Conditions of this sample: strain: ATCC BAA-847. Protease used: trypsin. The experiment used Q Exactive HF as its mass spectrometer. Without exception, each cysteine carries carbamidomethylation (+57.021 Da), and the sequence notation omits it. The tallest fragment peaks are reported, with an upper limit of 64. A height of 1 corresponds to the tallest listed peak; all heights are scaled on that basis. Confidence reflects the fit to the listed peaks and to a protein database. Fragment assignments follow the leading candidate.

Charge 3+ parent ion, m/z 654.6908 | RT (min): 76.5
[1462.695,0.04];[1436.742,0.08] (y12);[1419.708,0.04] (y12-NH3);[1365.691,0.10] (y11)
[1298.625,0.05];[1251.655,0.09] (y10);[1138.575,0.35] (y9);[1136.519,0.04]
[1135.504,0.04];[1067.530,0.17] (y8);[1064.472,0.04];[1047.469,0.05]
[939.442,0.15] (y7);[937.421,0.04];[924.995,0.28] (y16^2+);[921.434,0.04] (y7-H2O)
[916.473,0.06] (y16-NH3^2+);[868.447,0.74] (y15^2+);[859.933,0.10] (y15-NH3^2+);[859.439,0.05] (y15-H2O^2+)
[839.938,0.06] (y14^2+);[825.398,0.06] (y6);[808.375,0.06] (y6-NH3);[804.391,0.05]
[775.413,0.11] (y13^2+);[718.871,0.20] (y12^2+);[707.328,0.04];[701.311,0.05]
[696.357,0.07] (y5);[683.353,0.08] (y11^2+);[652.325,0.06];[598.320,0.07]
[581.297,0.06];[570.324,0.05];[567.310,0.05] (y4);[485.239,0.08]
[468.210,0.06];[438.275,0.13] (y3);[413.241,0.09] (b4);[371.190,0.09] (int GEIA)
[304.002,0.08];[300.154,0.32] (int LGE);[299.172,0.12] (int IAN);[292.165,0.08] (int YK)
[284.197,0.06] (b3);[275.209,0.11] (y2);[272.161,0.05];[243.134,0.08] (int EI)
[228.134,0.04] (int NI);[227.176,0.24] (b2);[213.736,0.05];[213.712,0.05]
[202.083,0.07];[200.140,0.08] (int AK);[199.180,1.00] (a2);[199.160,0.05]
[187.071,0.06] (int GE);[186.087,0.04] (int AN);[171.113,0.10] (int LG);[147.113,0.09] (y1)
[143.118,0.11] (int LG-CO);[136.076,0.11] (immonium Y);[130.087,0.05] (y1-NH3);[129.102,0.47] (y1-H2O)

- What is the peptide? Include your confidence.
  ILGEIANIAKNEEEYKK, probability 0.99

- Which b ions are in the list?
  b2, b3 and b4.

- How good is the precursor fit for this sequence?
  m/z (calc) = 654.6896; error = +1.8 ppm.

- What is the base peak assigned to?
  m/z 199.180, ion a2, the first 2 residues (IL), charge 1+, minus CO.